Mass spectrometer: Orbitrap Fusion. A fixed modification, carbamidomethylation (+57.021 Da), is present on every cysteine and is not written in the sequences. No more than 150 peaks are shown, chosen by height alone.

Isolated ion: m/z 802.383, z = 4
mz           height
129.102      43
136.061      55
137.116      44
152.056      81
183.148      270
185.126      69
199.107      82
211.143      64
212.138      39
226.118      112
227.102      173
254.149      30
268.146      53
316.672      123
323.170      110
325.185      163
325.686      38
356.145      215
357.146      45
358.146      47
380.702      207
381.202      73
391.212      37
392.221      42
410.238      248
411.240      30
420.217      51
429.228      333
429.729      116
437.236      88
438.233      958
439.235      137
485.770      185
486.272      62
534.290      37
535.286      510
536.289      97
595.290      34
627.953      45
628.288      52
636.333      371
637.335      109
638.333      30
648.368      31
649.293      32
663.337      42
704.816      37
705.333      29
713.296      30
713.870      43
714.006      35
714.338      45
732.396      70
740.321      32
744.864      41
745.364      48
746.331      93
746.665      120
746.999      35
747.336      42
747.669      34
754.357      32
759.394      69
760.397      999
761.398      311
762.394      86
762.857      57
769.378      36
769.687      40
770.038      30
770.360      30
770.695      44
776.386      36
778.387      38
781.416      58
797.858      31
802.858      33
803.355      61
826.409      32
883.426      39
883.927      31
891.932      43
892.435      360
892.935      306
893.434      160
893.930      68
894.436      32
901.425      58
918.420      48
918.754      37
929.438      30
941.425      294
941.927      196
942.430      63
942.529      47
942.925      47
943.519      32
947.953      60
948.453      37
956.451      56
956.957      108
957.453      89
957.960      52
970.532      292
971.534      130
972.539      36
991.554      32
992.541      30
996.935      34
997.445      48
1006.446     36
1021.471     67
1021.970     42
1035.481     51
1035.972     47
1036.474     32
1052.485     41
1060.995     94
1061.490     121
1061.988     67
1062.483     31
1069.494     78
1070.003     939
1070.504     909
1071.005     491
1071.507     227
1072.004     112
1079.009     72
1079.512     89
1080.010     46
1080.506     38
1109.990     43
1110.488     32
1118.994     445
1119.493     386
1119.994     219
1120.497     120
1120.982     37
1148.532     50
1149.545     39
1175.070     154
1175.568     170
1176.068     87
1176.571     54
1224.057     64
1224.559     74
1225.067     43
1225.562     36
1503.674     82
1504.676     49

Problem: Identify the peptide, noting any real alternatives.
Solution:
  R[+10.0083]VGDPPQPLPEEPMEVQGAER[+10.0083]AS[+79.9663]PEPQR[+10.0083], 0.99

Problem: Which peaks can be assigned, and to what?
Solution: int PL-CO at 183.148, y1 at 185.126, int PE-CO at 199.107, int PL at 211.143, int PQ at 226.118, int PE at 227.102, b5++ at 268.146, b6++ at 316.672, int PPQ at 323.170, int PEE at 356.145, int PEE iso1 at 357.146, int EPM at 358.146, b7++ at 380.702, b7++ iso1 at 381.202, y3-H2O at 392.221, y3 at 410.238, y3 iso1 at 411.240, int PPQP at 420.217, b8++ at 429.228, b8++ iso1 at 429.729, int PLPE at 437.236, b4 at 438.233, b4 iso1 at 439.235, b9++ at 485.770, b9++ iso1 at 486.272, b10++ at 534.290, b5 at 535.286, b5 iso1 at 536.289, y16+++ at 627.953, y16+++ iso1 at 628.288, y5 at 636.333, y5 iso1 at 637.335, y5 iso2 at 638.333, y11++ at 649.293, b12++ at 663.337, y13-H3PO4++ at 713.870, a7 at 732.396, y19+++ at 746.331, y19+++ iso1 at 746.665, y19+++ iso2 at 746.999, y19+++ iso3 at 747.336, b7 at 760.397, b7 iso1 at 761.398, b7 iso2 at 762.394, y13++ at 762.857, y7-H3PO4 at 776.386, b21+++ at 778.387, y16-H3PO4++ at 892.435, y16-H3PO4++ iso1 at 892.935, y16-H3PO4++ iso2 at 893.434, y16-H3PO4++ iso3 at 893.930, y16++ at 941.425, y16++ iso1 at 941.927, y16++ iso2 at 942.430, a9 at 942.529, y16++ iso3 at 942.925, a9 iso1 at 943.519, y17-H3PO4++ at 956.957, y17-H3PO4++ iso1 at 957.453, y17-H3PO4++ iso2 at 957.960, b9 at 970.532, b9 iso1 at 971.534, b9 iso2 at 972.539, y17-H2O++ at 996.935, y17-H2O++ iso1 at 997.445, y18-H3PO4++ at 1021.471, y18-H3PO4++ iso1 at 1021.970, precursor+++ at 1069.494, y19-H3PO4++ at 1070.003, y19-H3PO4++ iso1 at 1070.504, y19-H3PO4++ iso2 at 1071.005, y19-H3PO4++ iso3 at 1071.507, y19-H2O++ at 1109.990, y19-H2O++ iso1 at 1110.488, y19++ at 1118.994, y19++ iso1 at 1119.493, y19++ iso2 at 1119.994, y19++ iso3 at 1120.497, y21-H3PO4++ at 1175.070, y21-H3PO4++ iso1 at 1175.568, y21-H3PO4++ iso2 at 1176.068, y21-H3PO4++ iso3 at 1176.571, y21++ at 1224.057, y21++ iso1 at 1224.559, y21++ iso2 at 1225.067, y21++ iso3 at 1225.562